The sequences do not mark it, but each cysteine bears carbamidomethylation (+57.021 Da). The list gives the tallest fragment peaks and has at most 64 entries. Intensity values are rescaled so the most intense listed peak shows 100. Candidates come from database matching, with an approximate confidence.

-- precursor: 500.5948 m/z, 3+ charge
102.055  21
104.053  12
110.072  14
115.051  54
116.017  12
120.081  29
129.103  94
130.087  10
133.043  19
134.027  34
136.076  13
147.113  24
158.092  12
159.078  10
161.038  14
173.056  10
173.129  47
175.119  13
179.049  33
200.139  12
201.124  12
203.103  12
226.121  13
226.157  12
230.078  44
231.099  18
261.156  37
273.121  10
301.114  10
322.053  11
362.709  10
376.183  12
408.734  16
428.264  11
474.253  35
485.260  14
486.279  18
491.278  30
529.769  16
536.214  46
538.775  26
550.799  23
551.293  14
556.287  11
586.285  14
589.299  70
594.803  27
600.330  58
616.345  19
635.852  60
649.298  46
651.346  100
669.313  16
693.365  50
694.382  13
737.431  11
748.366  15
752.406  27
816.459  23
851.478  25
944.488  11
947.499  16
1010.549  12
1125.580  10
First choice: GGDAVRPVVICDNK
How sure: 99%
PTMs: only the fixed ones | Monoisotopic mass: 1498.7562 Da | Precursor error: +4.2 ppm | Explained intensity: 44% | Bonds covered: 11 of 13
What each peak is:
* 115.051 = b2
* 129.103 = y1-H2O
* 130.087 = y1-NH3
* 133.043 = Imm-C(cam)
* 147.113 = y1
* 230.078 = b3
* 261.156 = y2
* 273.121 = a4
* 301.114 = b4
* 376.183 = y3
* 536.214 = y4
* 550.799 = y9++
* 556.287 = b6
* 600.330 = y10++
* 635.852 = y11++
* 649.298 = y5
* 693.365 = y12++
* 748.366 = y6
* 752.406 = b8
* 851.478 = b9
* 944.488 = y8

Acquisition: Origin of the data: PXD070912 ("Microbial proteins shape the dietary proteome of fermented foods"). Recorded for this sample: material: tempeh; extract: SDS lysate, S-Trap tryptic peptides. Peptides were produced with trypsin as the protease. Fragmentation was carried out by HCD, with Orbitrap Exploris 480 as the instrument.